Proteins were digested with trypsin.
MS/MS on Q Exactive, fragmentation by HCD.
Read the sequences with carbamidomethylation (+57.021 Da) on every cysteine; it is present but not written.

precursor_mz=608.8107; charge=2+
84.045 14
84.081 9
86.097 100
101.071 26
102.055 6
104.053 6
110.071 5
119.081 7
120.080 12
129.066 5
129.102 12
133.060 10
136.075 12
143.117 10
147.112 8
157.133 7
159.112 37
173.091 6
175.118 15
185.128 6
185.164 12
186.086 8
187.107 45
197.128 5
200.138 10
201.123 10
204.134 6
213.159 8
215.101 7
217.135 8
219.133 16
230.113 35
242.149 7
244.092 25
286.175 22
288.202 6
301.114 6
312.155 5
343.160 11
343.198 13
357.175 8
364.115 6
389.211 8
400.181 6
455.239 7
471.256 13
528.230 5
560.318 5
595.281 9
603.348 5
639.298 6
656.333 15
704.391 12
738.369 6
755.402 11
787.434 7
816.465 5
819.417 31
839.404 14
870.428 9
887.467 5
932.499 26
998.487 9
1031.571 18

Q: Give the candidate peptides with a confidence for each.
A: TQLQGQVDQLS
Posterior probability: 99%

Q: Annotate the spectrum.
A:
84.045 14 immonium Q-NH3
84.081 9 n/a
86.097 100 immonium L/I
101.071 26 immonium Q
102.055 6 n/a
104.053 6 n/a
110.071 5 n/a
119.081 7 n/a
120.080 12 n/a
129.066 5 n/a
129.102 12 n/a
133.060 10 n/a
136.075 12 n/a
143.117 10 n/a
147.112 8 n/a
157.133 7 n/a
159.112 37 n/a
173.091 6 n/a
175.118 15 n/a
185.128 6 n/a
185.164 12 n/a
186.086 8 n/a
187.107 45 n/a
197.128 5 n/a
200.138 10 n/a
201.123 10 y2-H2O
204.134 6 n/a
213.159 8 n/a
215.101 7 n/a
217.135 8 n/a
219.133 16 y2
230.113 35 b2
242.149 7 n/a
244.092 25 n/a
286.175 22 n/a
288.202 6 n/a
301.114 6 n/a
312.155 5 n/a
343.160 11 internal QVD
343.198 13 b3
357.175 8 internal DQL
364.115 6 n/a
389.211 8 n/a
400.181 6 internal GQVD
455.239 7 n/a
471.256 13 b4
528.230 5 n/a
560.318 5 n/a
595.281 9 n/a
603.348 5 n/a
639.298 6 n/a
656.333 15 b6
704.391 12 n/a
738.369 6 b7-NH3
755.402 11 b7
787.434 7 n/a
816.465 5 n/a
819.417 31 n/a
839.404 14 n/a
870.428 9 b8
887.467 5 n/a
932.499 26 n/a
998.487 9 b9
1031.571 18 n/a

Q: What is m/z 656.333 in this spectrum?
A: The ion at m/z 656.333 is b6, corresponding to the first 6 residues (TQLQGQ), charge 1+.

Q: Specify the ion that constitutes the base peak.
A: m/z 86.097, ion immonium L/I, the immonium ion of leucine or isoleucine.